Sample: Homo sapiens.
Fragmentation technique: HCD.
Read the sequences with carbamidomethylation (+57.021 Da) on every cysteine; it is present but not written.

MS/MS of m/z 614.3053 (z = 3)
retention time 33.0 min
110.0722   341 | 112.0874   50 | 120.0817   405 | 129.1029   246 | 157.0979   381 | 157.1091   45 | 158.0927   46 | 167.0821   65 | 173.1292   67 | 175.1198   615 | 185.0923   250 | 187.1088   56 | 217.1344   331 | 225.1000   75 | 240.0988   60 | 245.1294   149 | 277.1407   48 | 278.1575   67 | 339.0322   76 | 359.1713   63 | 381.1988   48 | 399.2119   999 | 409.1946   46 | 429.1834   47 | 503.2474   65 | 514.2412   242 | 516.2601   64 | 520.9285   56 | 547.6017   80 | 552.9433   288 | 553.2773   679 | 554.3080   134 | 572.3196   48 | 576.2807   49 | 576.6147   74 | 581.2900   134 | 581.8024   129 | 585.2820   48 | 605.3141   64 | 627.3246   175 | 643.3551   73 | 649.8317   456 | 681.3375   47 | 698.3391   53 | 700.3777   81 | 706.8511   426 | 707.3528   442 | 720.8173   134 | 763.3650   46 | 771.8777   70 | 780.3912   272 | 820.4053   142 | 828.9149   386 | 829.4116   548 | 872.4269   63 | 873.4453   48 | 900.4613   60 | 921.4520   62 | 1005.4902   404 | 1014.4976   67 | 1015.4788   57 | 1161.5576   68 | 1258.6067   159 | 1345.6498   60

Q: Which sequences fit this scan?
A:
* PSPFNHRPGSHLDSHR	secure, 99%

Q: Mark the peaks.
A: 175.1198 y1 | 399.2119 y3 | 514.2412 y4 | 627.3246 y5 | 1005.4902 y9 | 503.2474 y9²⁺ | 581.2900 y10²⁺ | 649.8317 y11²⁺ | 706.8511 y12²⁺ | 780.3912 y13²⁺ | 828.9149 y14²⁺ | 552.9433 y14³⁺ | 872.4269 y15²⁺ | 185.0923 b2 | 157.1091 y1-H2O | 158.0927 y1-NH3 | 381.1988 y3-H2O | 698.3391 y12-NH3²⁺ | 771.8777 y13-NH3²⁺ | 820.4053 y14-NH3²⁺ | 167.0821 b2-H2O | 157.0979 a2 | 217.1344 int(PF-CO) | 225.1000 int(SH) | 245.1294 int(PF) | 359.1713 int(PFN) | 110.0722 immonium H | 112.0874 immonium R-NH3 | 120.0817 immonium F | 707.3528 y12²⁺ M+1 | 829.4116 y14²⁺ M+1